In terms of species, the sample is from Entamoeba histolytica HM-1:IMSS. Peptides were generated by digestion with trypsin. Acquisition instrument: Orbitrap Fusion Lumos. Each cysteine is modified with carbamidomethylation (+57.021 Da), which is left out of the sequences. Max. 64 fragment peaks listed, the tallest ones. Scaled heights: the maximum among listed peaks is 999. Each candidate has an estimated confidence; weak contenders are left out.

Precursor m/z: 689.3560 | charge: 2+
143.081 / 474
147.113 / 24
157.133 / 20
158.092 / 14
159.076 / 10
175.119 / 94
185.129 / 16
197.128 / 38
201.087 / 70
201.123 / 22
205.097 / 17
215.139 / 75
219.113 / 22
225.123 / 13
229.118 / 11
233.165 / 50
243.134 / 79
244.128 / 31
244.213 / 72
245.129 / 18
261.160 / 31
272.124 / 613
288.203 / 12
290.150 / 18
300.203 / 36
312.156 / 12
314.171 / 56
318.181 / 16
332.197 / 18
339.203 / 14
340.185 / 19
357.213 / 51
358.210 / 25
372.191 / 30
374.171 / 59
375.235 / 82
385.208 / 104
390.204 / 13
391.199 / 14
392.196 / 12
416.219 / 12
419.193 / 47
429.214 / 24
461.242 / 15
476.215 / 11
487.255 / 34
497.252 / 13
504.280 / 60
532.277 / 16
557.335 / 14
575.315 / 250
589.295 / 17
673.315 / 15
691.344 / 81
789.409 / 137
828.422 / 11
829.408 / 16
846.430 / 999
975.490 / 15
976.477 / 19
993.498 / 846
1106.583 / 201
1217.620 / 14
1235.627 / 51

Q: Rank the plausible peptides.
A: AAELFGVDAESLR (prob. 0.99)

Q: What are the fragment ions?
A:
mz,ion
143.081,b_2
158.092,y_1-NH3
175.119,y_1
201.087,AE internal
201.123,SL internal
205.097,FG internal
215.139,EL-CO internal
225.123,EL-H2O internal
233.165,LF-CO internal
243.134,EL internal
244.128,a_3
261.160,LF internal
272.124,b_3
288.203,y_2
314.171,AEL internal
318.181,LFG internal
357.213,a_4
358.210,y_3-NH3
372.191,ELF-H2O internal
375.235,y_3
385.208,b_4
390.204,ELF internal
419.193,FGVD internal
461.242,AELF internal
487.255,y_4-NH3
497.252,y_9^2+
504.280,y_4
532.277,b_5
575.315,y_5
589.295,b_6
673.315,y_6-NH3
789.409,y_7
828.422,y_8-H2O
829.408,y_8-NH3
846.430,y_8
975.490,y_9-H2O
976.477,y_9-NH3
993.498,y_9
1106.583,y_10
1217.620,y_11-H2O
1235.627,y_11

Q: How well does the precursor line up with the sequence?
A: Error +2.8 ppm vs. calculated m/z 689.3541.

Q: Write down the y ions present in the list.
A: y1, y2, y3, y4, y5, y7, y8, y9, y10 and y11.

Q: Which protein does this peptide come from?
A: Myosin heavy chain (EHI_110180, C4LU72), residues 399 to 411.